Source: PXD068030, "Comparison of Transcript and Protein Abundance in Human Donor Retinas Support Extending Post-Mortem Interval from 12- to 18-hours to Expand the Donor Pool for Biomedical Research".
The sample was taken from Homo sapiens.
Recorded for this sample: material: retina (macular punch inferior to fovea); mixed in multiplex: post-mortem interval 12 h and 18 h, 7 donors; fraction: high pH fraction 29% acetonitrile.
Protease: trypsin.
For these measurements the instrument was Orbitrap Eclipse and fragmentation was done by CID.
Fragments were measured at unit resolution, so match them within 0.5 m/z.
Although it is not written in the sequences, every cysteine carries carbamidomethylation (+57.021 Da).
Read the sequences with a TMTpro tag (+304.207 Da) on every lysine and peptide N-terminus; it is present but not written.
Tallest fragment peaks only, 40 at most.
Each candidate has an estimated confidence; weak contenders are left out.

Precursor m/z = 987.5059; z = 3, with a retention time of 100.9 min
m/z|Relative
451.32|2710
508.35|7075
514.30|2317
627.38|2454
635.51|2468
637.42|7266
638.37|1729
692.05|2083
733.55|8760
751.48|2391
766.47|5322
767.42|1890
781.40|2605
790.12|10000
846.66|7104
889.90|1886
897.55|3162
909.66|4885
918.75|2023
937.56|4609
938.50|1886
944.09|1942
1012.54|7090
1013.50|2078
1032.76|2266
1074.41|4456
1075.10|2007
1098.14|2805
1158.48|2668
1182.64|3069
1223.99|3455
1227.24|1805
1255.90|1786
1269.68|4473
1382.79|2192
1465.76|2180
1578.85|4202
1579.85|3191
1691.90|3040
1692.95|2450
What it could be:
#1 LADFWGNNNEILSGLDMEEGK: very high
Intensity explained: 85%; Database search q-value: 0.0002; Protein: Transport and Golgi organization protein 2 homolog (TANGO2, Q6ICL3); Residues: 36-56; Species: Homo sapiens; Measured neutral mass: 2959.496 Da
Explained peaks:
451.32 → y1
508.35 → y2
635.51 → y9²⁺
637.42 → y3
638.37 → y3 M+1
692.05 → y10²⁺
733.55 → b10²⁺
751.48 → b4
766.47 → y4
767.42 → y4 M+1
790.12 → b11²⁺
846.66 → b12²⁺
889.90 → b13²⁺
897.55 → y5
909.66 → b14-H2O²⁺
918.75 → b14²⁺
937.56 → b5
938.50 → b5 M+1
1012.54 → y6
1013.50 → y6 M+1
1032.76 → b16²⁺
1098.14 → b17²⁺
1182.64 → y8
1227.24 → b19²⁺
1255.90 → b20²⁺
1269.68 → y9
1382.79 → y10
1465.76 → b10
1578.85 → b11
1579.85 → b11 M+1
1691.90 → b12
1692.95 → b12 M+1